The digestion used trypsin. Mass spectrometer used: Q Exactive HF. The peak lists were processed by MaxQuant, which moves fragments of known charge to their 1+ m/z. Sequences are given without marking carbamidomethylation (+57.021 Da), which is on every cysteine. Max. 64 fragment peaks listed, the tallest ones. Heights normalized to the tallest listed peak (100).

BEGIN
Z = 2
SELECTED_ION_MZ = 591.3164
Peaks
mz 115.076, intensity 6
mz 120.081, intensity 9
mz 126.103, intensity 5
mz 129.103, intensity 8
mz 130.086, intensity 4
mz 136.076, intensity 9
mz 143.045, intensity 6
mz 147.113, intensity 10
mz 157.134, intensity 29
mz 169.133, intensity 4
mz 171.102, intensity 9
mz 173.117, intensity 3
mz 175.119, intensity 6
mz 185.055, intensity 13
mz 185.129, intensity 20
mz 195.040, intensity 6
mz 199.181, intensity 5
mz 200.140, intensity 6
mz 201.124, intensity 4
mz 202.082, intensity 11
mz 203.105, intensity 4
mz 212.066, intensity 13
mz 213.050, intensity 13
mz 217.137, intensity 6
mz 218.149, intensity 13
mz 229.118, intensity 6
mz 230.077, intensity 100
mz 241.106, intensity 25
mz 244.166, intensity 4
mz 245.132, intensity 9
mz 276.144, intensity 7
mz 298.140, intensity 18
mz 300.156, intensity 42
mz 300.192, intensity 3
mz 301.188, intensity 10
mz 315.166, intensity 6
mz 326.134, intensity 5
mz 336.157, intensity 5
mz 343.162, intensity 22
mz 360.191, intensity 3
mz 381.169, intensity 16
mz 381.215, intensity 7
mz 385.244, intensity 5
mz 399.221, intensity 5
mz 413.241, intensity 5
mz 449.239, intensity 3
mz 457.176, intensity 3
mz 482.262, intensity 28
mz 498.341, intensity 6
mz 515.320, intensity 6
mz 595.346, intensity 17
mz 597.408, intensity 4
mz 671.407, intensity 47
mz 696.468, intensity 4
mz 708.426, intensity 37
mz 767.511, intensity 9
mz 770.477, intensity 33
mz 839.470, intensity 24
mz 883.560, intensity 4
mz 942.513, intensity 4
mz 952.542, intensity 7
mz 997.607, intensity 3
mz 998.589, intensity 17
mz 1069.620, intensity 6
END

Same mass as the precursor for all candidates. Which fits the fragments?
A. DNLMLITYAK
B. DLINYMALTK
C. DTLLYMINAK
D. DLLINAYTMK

A: DNLMLITYAK. Matching the b and y ions to the spectrum gives 9 for A, 2 for B, 2 for C and 2 for D.

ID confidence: 99%
Peak annotations:
147.113 → y1
218.149 → y2
381.215 → y3
482.262 → y4
595.346 → y5
708.426 → y6
839.470 → y7
230.077 → b2
343.162 → b3
129.103 → y1-H2O
130.086 → y1-NH3
200.140 → y2-H2O
201.124 → y2-NH3
212.066 → b2-H2O
213.050 → b2-NH3
326.134 → b3-NH3
457.176 → b4-NH3
202.082 → a2
315.166 → a3
217.137 → int LM-CO
245.132 → int LM
336.157 → int TYA
449.239 → int ITYA
136.076 → immonium Y